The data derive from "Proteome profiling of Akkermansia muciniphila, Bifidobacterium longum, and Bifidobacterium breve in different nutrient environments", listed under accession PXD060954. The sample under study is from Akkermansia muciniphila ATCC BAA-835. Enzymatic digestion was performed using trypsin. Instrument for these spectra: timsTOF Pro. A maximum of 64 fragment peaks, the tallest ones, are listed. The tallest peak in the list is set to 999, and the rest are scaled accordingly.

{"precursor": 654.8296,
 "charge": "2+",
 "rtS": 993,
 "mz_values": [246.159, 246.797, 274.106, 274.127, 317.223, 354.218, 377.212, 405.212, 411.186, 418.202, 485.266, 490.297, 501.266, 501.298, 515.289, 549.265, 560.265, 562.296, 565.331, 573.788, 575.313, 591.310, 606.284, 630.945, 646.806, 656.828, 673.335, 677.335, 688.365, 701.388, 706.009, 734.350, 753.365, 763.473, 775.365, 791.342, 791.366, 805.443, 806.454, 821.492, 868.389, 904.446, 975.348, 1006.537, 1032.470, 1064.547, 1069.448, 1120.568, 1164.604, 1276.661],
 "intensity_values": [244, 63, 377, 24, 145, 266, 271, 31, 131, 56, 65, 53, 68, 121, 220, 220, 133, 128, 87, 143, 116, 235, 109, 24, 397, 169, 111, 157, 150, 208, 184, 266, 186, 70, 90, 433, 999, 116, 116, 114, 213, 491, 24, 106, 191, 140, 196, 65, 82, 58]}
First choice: GSFLLGGATSGDAR (99%)
Modifications: none
Calculated monoisotopic mass: 1307.6470 Da
Organism: Akkermansia muciniphila
Observed mass: 1307.645 Da
Order taken from the database: G1-S2, F3-L4, G7-A8, T9-S10, G11-D12, A13-R14
Explained peaks:
246.159 y2
418.202 y4
606.284 y6
734.350 y8
791.366 y9
904.446 y10
1164.604 y12
405.212 b4
575.313 b6
573.788 y12-H2O^2